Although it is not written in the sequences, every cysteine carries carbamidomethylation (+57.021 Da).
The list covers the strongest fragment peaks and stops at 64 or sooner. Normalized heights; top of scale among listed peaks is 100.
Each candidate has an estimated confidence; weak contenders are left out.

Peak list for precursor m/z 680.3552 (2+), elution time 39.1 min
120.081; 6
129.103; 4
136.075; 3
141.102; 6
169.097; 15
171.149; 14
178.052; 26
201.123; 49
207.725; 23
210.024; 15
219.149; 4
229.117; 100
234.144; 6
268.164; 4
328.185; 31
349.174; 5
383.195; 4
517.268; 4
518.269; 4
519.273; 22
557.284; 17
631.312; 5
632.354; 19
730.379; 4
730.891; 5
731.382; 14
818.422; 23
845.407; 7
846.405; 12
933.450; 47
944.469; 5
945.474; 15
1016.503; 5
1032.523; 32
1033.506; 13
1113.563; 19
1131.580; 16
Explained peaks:
  234.144 y2
  349.174 y3
  519.273 y5
  632.354 y6
  818.422 y8
  933.450 y9
  1032.523 y10
  1131.580 y11
  229.117 b2
  328.185 b3
  129.103 y1-H2O
  1113.563 y11-H2O
  557.284 y11-H2O^2
  201.123 a2
Top candidate: VEVVDGEIGLDSK
ID confidence: very high, 99%
Mods: none
Molecular formula: C58H98N14O23
Monoisotopic mass: 1358.6929 Da
Backbone bonds with an ion: 8 of 12
Taxon: Amycolatopsis mediterranei
Apparently also in the isolation window: VFPAVDVNPSGTR/2 at m/z 679.86, with y5 517.268, y6 631.312, y7 730.379, y8 845.407, y9 944.469

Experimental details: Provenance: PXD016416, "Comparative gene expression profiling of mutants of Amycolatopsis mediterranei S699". Sample: Amycolatopsis mediterranei S699. Sample conditions: material: cells. The protease used was trypsin. Tandem mass spectra were obtained on Q Exactive.